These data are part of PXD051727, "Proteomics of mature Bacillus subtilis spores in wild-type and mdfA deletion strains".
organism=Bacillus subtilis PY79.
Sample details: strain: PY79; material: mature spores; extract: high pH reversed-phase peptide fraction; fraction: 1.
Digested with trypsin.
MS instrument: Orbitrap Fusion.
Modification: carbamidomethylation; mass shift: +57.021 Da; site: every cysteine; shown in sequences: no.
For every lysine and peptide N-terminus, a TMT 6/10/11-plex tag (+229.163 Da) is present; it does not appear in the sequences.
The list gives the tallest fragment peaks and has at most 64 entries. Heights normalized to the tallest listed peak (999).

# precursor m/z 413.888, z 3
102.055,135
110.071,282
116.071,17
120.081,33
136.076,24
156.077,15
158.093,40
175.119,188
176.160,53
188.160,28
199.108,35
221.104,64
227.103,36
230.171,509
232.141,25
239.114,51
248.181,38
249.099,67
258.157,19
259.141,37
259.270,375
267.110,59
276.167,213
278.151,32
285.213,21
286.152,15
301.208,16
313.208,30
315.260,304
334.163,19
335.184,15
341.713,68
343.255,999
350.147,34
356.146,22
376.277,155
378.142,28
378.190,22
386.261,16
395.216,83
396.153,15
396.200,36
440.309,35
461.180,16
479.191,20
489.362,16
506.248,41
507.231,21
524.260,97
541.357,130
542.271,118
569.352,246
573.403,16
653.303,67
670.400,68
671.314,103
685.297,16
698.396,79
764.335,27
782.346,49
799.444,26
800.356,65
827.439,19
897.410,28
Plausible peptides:
#1 LPEEEHTR (near certain, 99%)
Chemical formula: C50[13C]4H87N14[15N]O18 | Cleavages seen: 7 of 7 | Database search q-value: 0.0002 | Protein: Uncharacterized protein YpfA (ypfA, P38491) | Species: Bacillus subtilis | Observed mass: 1238.642 Da | Order not shown by the fragments: none
Peak assignments: 102.055 -> E immonium, 110.071 -> H immonium, 158.093 -> y1-NH3, 175.119 -> y1, 199.108 -> int. PE-CO, 221.104 -> int. HT-H2O, 227.103 -> int. PE, 230.171 -> intact tag, 239.114 -> int. HT, 249.099 -> int. EH-H2O, 258.157 -> y2-H2O, 259.141 -> y2-NH3, 267.110 -> int. EH, 276.167 -> y2, 315.260 -> a1, 343.255 -> b1, 356.146 -> int. PEE, 378.142 -> int. EEH-H2O, 395.216 -> y3-H2O, 396.153 -> int. EEH, 396.200 -> y3-NH3, 440.309 -> b2, 524.260 -> y4-H2O, 541.357 -> a3, 542.271 -> y4, 569.352 -> b3, 653.303 -> y5-H2O, 670.400 -> a4, 671.314 -> y5, 698.396 -> b4, 782.346 -> y6-H2O, 799.444 -> a5, 800.356 -> y6, 827.439 -> b5, 897.410 -> y7